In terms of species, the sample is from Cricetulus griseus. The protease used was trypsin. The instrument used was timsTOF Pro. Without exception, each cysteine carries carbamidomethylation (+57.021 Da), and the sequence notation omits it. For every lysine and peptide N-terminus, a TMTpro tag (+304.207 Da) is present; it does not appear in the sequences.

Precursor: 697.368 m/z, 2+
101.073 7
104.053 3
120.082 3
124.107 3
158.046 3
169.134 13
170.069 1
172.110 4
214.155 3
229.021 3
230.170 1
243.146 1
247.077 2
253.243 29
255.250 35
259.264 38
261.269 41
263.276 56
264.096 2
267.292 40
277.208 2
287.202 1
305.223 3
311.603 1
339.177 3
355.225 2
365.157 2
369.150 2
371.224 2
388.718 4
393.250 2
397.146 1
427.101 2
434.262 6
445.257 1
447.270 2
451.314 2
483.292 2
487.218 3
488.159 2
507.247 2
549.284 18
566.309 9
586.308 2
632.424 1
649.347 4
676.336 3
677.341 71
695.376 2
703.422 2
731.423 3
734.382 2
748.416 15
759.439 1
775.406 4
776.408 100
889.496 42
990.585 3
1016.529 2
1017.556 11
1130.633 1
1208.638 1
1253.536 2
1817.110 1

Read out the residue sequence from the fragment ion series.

Precursor m/z = 697.368, charge = 2+, neutral mass = 1392.721 Da.

Here is the b series, read from the N-terminus and starting from a proton (1.007):
b1 434.262: +433.255 = E with the terminal +304.21
b2 549.284: +115.022 = D
b3 677.341: +128.057 = Q
b4 776.408: +99.067 = V
b5 889.496: +113.088 = L/I
b6 1017.556: +128.060 = Q
b7 1130.633: +113.077 = L/I
Difference between MH+ less water and the last b ion: 245.09 = possibly M + N (order not shown)

Reading, N- to C-terminus: EDQVLQL[245.09] (unresolved stretches are given as masses). L is written for L/I.

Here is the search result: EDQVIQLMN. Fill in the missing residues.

- MN: calculated 245.083, observed 245.09
The peptide's calculated mass is 1392.724 Da.

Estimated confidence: firm
Peak labels: 104.053: Imm-M; 247.077: y2-17; 264.096: y2; 434.262: b1; 549.284: b2; 649.347: a3; 677.341: b3; 748.416: a4; 776.408: b4; 889.496: b5; 1017.556: b6; 1130.633: b7